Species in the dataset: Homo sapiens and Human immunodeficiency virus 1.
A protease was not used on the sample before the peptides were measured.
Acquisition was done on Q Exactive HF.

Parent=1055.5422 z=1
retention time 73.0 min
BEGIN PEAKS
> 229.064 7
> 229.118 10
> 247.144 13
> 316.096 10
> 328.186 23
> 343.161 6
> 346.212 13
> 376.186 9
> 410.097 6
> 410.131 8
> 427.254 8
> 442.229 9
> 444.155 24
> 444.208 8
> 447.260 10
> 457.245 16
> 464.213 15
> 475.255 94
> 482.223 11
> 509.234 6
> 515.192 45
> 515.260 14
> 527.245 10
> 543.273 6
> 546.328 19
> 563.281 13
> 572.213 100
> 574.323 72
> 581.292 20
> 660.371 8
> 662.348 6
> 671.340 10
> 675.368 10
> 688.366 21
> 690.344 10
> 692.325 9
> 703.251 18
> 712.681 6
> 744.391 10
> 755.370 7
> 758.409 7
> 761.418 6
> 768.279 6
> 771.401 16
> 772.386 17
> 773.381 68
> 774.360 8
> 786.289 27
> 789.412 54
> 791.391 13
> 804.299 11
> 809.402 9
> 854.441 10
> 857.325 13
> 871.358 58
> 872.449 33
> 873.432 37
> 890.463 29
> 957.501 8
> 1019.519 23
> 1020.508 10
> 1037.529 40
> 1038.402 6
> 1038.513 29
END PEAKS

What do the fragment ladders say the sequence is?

Neutral mass 1054.535 Da (precursor m/z 1055.5422, 1+).

Start at 19.018 (water plus a proton) and follow the y series from the C-terminus:
y ion 482.223: +463.205 = a gap of unknown composition
y ion 581.292: +99.069 = V
y ion 809.402: +228.110 = a gap that could be D + L/I, or E + V, or M + P
Step from the final y ion to the whole peptide (MH+): 246.14 = a gap that could be F + V

b ladder, starting at 1.007 for a proton, read from the N-terminus:
b2 247.144: +246.137 = a gap that could be F + V
b3 346.212: +99.068 = V
b4 475.255: +129.043 = E
b5 574.323: +99.068 = V
b6 688.366: +114.043 = N
b7 789.412: +101.046 = T
b8 890.463: +101.051 = T
Between the last b ion and the whole peptide (MH+ - H2O): 147.07 = F

Putting the steps together: <gap 246.137>VEVNTTF. This is not a full sequence.

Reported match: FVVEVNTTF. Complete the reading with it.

Gap 246.137 -> FV (246.137)
Calculated mass 1054.534 Da; observed 1054.535 Da.

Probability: 99%
Peak labels: 482.223 y4 | 581.292 y5 | 809.402 y7 | 247.144 b2 | 346.212 b3 | 475.255 b4 | 574.323 b5 | 688.366 b6 | 789.412 b7 | 890.463 b8 | 464.213 y4-18 | 563.281 y5-18 | 692.325 y6-18 | 791.391 y7-18 | 457.245 b4-18 | 671.340 b6-17 | 771.401 b7-18 | 772.386 b7-17 | 872.449 b8-18 | 873.432 b8-17 | 447.260 a4 | 546.328 a5 | 660.371 a6 | 761.418 a7 | 1037.529 p-18 | 1038.513 p-17 | 229.118 int(VE) | 328.186 int(VVE) | 343.161 int(EVN) | 427.254 int(VVEV) | 442.229 int(VEVN) | 444.208 int(EVNT)